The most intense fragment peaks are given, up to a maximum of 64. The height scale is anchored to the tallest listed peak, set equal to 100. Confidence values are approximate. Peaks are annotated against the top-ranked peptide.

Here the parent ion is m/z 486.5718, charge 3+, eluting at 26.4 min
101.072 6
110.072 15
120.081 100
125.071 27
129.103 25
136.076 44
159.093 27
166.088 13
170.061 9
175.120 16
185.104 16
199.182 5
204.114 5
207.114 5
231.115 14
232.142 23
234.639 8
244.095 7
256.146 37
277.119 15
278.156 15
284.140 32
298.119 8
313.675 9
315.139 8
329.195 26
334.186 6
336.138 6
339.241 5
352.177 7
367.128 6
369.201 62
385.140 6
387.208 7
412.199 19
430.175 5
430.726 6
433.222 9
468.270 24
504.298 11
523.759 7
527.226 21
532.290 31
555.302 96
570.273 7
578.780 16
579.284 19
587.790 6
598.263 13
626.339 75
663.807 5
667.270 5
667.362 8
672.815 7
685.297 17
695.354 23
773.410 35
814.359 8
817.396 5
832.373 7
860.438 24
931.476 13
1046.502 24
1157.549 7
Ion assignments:
Imm-Q	101.072
Imm-H	110.072
Imm-F	120.081
Imm-W	159.093
y1	175.120
y3^2	185.104
y2	232.142
y4^2	234.639
QD internal	244.095
a2	256.146
y5^2	278.156
b2	284.140
y6^2	313.675
y3-NH3	352.177
y3	369.201
y7^2	387.208
b3	412.199
WQD internal	430.175
y8^2	430.726
y4	468.270
y10^2	523.759
b4	527.226
y5	555.302
a5	570.273
y11-H2O^2	578.780
y11-H2O^2 iso1	579.284
y11^2	587.790
b5	598.263
y6	626.339
b6	685.297
y7	773.410
b7-H2O	814.359
b7	832.373
y8	860.438
y9	931.476
y10	1046.502
y11-NH3	1157.549
Leading candidate: PWQDASFASVHGR - confident
Modified residues: none
Molecular formula: C65H92N20O19
Calculated mass: 1456.6848 Da
Precursor error: +6.0 ppm
Share of listed intensity explained: 71%
Cleavages seen: 11 of 12
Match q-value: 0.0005
Species: Acididesulfobacillus acetoxydans
Observed mass: 1456.694 Da
Residues whose order the peaks leave open: P1-W2

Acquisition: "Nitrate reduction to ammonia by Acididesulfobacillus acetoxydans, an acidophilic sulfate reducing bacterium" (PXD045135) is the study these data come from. Sample source (organism): Acididesulfobacillus acetoxydans. Conditions of this sample: strain: DSM 29876; material: cells; medium: anoxic basal medium with glycerol and yeast extract; time: mid-exponential phase; treatment: nitrate as electron acceptor (20 mM nitrate). Peptides were produced with trypsin as the protease. Note that the data were acquired on Orbitrap Exploris 480 with HCD fragmentation.